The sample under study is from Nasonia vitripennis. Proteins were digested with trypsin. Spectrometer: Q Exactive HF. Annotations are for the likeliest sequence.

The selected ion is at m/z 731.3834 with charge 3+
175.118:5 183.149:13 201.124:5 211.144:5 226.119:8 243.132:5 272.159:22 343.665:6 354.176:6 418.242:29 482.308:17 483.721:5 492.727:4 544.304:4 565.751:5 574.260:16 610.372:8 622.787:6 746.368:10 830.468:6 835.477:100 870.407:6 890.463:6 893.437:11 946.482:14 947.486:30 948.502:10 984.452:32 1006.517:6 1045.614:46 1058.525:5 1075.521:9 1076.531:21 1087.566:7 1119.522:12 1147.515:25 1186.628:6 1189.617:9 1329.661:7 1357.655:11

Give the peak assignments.
y1 175.118
y4 482.308
y5 610.372
y7 835.477
y7++ 418.242
y9 1045.614
b6++ 343.665
b8 870.407
b9 984.452
b9++ 492.727
b10 1147.515
b10++ 574.260
b11++ 622.787
b12 1357.655
b9-H2O++ 483.721
b10-NH3++ 565.751
a10 1119.522
a12 1329.661
internal PI-CO 183.149
internal PI 211.144
internal PQ 226.119
internal PQQ 354.176

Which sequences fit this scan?
1. DYRGPPPSNYPIPQQPPLR - 0.99